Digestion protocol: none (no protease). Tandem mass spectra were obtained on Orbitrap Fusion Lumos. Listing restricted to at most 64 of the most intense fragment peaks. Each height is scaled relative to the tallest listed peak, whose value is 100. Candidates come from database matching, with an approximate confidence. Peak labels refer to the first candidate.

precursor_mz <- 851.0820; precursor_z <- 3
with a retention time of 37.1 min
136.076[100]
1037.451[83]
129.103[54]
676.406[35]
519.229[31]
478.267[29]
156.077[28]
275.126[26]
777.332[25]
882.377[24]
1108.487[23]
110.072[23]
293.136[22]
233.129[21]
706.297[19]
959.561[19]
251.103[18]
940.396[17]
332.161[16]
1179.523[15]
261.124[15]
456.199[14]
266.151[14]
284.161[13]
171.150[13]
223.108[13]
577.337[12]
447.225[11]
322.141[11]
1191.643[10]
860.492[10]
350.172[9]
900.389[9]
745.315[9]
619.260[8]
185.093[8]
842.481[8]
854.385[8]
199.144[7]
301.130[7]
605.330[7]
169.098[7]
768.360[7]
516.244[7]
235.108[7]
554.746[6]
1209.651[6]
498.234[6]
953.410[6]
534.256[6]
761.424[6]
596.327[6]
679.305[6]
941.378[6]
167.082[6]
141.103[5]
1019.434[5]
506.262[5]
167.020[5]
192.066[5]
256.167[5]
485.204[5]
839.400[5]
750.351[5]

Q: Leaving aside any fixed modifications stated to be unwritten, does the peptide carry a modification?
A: Nope.

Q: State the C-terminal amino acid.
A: Histidine, i.e. H.

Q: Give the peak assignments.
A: 156.077 [y1], 293.136 [y2], 456.199 [y3], 619.260 [y4], 706.297 [y5], 777.332 [y6], 940.396 [y7], 1037.451 [y8], 519.229 [y8²⁺], 1108.487 [y9], 554.746 [y9²⁺], 1179.523 [y10], 199.144 [b2], 577.337 [b5], 676.406 [b6], 860.492 [b8], 959.561 [b9], 1209.651 [b11], 605.330 [b11²⁺], 275.126 [y2-H2O], 1019.434 [y8-H2O], 842.481 [b8-H2O], 1191.643 [b11-H2O], 596.327 [b11-H2O²⁺], 171.150 [a2], 141.103 [internal AP-CO], 167.082 [internal PS-H2O], 169.098 [internal AP], 185.093 [internal PS], 223.108 [internal SY-CO], 233.129 [internal PY-CO], 235.108 [internal YA], 251.103 [internal SY], 261.124 [internal PY], 266.151 [internal VPS-H2O], 284.161 [internal VPS], 301.130 [internal YH], 322.141 [internal SYA], 332.161 [internal APY], 350.172 [internal SYV], 447.225 [internal SYVP], 478.267 [internal VKSY], 485.204 [internal YSYA], 534.256 [internal PSVYS], 110.072 [imm. H], 136.076 [imm. Y]

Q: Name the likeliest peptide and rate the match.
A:
  VVKSYVPSVYSYAAPYASYYHH [0.99]

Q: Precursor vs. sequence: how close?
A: The computed m/z is 851.0813; the error is therefore +0.9 ppm.

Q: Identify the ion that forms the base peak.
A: The signal at m/z 136.076 corresponds to imm. Y, namely the immonium ion of tyrosine.